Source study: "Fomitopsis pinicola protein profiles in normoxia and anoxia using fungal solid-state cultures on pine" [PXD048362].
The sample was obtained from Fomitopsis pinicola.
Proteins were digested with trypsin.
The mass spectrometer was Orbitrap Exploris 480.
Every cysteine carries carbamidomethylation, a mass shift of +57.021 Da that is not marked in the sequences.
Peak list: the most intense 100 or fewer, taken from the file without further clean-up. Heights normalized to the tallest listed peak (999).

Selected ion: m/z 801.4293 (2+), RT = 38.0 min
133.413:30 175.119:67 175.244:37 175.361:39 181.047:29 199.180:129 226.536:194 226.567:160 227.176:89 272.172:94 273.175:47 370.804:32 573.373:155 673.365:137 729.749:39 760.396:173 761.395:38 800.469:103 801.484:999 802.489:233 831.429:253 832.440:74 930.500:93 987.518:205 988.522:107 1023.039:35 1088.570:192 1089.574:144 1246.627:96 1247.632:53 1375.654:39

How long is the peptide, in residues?
The peptide is 16 residues long.

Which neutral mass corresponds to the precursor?
1600.844 Da, from (m/z − 1.00728) × 2.

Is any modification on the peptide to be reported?
No.

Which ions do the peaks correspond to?
mz,ion
175.119,y1
673.365,y6
760.396,y7
831.429,y8
930.500,y9
987.518,y10
1088.570,y11
1246.627,y13
227.176,b2
199.180,a2
761.395,y7+i
832.440,y8+i
988.522,y10+i
1089.574,y11+i
1247.632,y13+i

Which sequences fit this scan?
LLESATGVASPTTQAR
Estimated confidence: 0.99
Could also be: n/a